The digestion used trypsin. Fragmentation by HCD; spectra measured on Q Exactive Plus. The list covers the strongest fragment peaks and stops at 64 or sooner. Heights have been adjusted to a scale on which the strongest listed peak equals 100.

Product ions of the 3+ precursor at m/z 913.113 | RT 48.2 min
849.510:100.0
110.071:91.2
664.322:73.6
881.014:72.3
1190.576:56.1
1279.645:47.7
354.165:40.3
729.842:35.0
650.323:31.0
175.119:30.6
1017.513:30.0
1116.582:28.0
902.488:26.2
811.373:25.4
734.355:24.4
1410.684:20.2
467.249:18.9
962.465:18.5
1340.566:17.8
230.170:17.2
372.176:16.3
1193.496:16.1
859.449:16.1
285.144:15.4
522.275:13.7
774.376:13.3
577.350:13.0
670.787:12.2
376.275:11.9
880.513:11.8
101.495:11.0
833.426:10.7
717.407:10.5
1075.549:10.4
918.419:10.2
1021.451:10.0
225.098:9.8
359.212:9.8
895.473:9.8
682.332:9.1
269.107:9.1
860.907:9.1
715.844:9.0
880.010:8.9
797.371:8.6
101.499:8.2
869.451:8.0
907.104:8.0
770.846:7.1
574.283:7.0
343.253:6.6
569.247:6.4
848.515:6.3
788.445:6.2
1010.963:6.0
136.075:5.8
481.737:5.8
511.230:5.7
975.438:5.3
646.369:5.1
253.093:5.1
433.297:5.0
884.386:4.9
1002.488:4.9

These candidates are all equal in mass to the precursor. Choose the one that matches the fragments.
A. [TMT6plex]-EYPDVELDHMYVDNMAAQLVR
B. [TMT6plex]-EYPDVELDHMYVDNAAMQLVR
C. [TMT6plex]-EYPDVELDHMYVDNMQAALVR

Candidate B. The b and y ion matches total 22 for A, 25 for B and 22 for C.

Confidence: secure, 99%
Assigned peaks: 110.07 is imm(H); 664.32 is b9++; 1190.58 is b8+; 1279.65 is y11+; 729.84 is b10++; 175.12 is y1+; 1017.51 is y9+; 1116.58 is y10+; 902.49 is y8+; 811.37 is b11++; 734.36 is b4+; 1410.68 is y12+; 962.47 is b6+; 230.17 is whole tag; 522.28 is b2+; 774.38 is y13++; 833.43 is b5+; 717.41 is y6+; 1075.55 is b7+; 918.42 is b13++; 225.10 is internal DH-CO; 359.21 is b1+; 269.11 is internal HM; 860.91 is b12++; 907.10 is precursor-H2O+++; 788.45 is y7+; 1010.96 is b15++; 136.08 is imm(Y); 975.44 is b14++; 646.37 is y5+; 253.09 is internal DH; 1002.49 is y17++